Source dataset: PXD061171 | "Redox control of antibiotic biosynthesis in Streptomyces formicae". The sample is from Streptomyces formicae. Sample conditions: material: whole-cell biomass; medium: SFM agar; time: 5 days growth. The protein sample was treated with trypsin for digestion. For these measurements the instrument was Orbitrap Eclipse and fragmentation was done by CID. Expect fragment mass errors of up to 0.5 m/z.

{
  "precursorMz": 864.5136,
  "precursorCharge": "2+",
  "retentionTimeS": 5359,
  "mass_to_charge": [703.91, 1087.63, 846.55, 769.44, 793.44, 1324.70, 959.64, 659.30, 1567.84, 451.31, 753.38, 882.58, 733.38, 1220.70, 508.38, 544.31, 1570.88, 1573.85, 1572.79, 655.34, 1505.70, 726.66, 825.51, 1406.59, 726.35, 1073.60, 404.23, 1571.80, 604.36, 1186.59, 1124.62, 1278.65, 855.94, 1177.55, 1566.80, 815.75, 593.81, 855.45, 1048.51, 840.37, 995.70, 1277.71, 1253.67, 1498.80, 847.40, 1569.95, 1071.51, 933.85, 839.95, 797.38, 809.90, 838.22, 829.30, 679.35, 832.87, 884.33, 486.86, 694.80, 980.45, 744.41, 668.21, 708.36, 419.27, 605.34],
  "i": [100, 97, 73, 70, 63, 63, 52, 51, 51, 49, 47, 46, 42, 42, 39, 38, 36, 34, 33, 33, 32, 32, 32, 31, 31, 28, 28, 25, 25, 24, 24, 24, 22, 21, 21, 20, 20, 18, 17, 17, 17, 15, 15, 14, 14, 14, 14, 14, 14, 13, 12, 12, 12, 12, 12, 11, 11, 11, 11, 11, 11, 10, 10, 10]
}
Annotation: {"451.31": "y1", "508.38": "y2", "655.34": "y3", "769.44": "y4", "882.58": "y5", "995.70": "y6", "1124.62": "y7", "1253.67": "y8", "1324.70": "y9", "404.23": "b1", "604.36": "b3", "733.38": "b4", "846.55": "b5", "959.64": "b6", "1073.60": "b7", "1220.70": "b8", "1277.71": "b9", "855.45": "p-H2O++", "605.34": "b3 iso1", "847.40": "b5 iso1"}
Proposed peptides:
* [TMTpro]-VAEELINFGK[TMTpro] - almost certain
Mods: a TMTpro tag on the N-terminus and a TMTpro tag on K10
Monoisotopic mass: 1727.0115 Da
Mass error: +0.7 ppm
Intensity explained: 38%
Protein: Putative protease (KY5_5256, A0A291QFL8)
Species: Streptomyces formicae
Residues whose order the peaks leave open: none